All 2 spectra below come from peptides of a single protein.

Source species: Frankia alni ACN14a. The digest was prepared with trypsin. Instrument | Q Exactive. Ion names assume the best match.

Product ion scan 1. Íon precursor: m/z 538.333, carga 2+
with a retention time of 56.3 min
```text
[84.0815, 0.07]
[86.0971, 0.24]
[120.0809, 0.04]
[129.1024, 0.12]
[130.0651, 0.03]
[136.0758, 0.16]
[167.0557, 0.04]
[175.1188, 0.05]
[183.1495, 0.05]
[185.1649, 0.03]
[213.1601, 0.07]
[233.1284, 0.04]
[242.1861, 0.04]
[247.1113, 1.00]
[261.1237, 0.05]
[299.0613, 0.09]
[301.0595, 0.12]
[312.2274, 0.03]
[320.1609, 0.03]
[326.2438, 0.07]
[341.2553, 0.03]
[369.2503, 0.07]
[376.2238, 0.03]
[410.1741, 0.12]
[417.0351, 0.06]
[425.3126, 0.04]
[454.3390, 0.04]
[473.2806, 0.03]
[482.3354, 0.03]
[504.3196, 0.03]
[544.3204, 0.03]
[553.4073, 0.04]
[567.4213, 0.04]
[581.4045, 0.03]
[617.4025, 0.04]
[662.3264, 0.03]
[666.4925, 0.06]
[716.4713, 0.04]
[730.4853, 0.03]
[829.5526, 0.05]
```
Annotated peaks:
84.0815  Imm-K-NH3
86.0971  Imm-L/I
136.0758  Imm-Y
185.1649  int LV-CO
213.1601  int LV
233.1284  int YP-CO
242.1861  b_2+
247.1113  y_2+
261.1237  int YP
312.2274  int VLV
326.2438  int LVL
341.2553  int KLV
376.2238  int LVY
410.1741  y_3+
425.3126  int LVLV
454.3390  b_4+
473.2806  y_8-NH3++
567.4213  b_5+
666.4925  b_6+
829.5526  b_7+
Peptide matches:
- IKLVLVYPM [almost certain]

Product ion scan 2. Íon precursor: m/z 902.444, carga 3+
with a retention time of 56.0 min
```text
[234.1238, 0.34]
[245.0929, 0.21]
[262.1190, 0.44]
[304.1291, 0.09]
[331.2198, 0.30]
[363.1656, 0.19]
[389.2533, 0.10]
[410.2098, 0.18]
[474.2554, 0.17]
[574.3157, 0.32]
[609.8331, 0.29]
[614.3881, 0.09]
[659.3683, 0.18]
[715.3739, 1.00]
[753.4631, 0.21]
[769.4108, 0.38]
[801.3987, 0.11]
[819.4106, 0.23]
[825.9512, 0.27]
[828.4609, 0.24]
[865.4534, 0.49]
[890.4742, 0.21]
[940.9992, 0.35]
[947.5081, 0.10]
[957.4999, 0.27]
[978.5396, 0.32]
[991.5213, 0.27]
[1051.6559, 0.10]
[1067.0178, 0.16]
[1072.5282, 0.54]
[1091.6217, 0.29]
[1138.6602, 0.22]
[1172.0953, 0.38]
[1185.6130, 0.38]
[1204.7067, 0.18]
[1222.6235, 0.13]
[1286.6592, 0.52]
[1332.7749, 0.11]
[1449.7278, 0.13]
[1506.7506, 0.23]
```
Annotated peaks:
234.1238  a_2+
245.0929  b_2-NH3+
262.1190  b_2+
331.2198  y_2+
363.1656  b_3+
410.2098  y_6++
474.2554  y_7++
574.3157  y_9++
609.8331  y_10++
659.3683  y_11++
769.4108  y_13++
801.3987  y_6-H2O+
819.4106  y_6+
825.9512  y_14++
890.4742  y_15++
940.9992  y_16++
947.5081  y_7+
991.5213  y_17++
1067.0178  y_18++
1172.0953  y_20++
Peptide matches:
- NFTPIC(+47.98)TTELGYVASIKPEFDRR [highly likely]

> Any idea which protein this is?
Anti-oxydant protein, AhpC/TSA family (FRAAL0302, Q0RTW8).

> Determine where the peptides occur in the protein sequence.
NFTPICTTELGYVASIKPEFDRR (40-62), IKLVLVYPM (142-150).

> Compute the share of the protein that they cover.
That is 32 of 219 residues, so 15%.